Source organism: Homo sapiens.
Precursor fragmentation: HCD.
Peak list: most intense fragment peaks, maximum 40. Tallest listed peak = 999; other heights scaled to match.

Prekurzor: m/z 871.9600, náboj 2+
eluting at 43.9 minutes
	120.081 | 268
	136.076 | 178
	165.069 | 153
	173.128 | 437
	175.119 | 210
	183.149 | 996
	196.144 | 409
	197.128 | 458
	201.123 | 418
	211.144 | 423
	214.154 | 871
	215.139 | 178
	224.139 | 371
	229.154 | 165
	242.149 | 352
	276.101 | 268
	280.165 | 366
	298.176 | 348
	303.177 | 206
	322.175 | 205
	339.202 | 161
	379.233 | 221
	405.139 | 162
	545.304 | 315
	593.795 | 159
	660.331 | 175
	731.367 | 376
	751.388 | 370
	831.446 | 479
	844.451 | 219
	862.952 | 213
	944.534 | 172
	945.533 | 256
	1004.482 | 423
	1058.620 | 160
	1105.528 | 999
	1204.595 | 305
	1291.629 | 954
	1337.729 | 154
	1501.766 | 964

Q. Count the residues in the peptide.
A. Residues: 16.

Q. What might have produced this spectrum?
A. QLPISVTC(+57.02)IADEIGAR (very high, 99%)

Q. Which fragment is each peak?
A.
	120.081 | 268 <unassigned>
	136.076 | 178 <unassigned>
	165.069 | 153 <unassigned>
	173.128 | 437 <internal IS-28>
	175.119 | 210 <y1>
	183.149 | 996 <internal LP-28>
	196.144 | 409 <unassigned>
	197.128 | 458 <unassigned>
	201.123 | 418 <internal IS>
	211.144 | 423 <internal LP>
	214.154 | 871 <a2>
	215.139 | 178 <unassigned>
	224.139 | 371 <b2-18>
	229.154 | 165 <unassigned>
	242.149 | 352 <b2>
	276.101 | 268 <unassigned>
	280.165 | 366 <internal PIS-18>
	298.176 | 348 <internal PIS>
	303.177 | 206 <y3>
	322.175 | 205 <b3-17>
	339.202 | 161 <b3>
	379.233 | 221 <unassigned>
	405.139 | 162 <unassigned>
	545.304 | 315 <y5>
	593.795 | 159 <y11-18^2+>
	660.331 | 175 <y6>
	731.367 | 376 <y7>
	751.388 | 370 <y14^2+>
	831.446 | 479 <unassigned>
	844.451 | 219 <y8>
	862.952 | 213 <precursor-18^2+>
	944.534 | 172 <unassigned>
	945.533 | 256 <unassigned>
	1004.482 | 423 <y9>
	1058.620 | 160 <unassigned>
	1105.528 | 999 <y10>
	1204.595 | 305 <y11>
	1291.629 | 954 <y12>
	1337.729 | 154 <unassigned>
	1501.766 | 964 <y14>

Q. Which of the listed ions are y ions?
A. y1, y3, y5, y6, y7, y8, y9, y10, y11, y12 and y14.

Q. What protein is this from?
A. C-type lectin domain family 14 member A (CLEC14A, Q86T13), residues 219 to 234.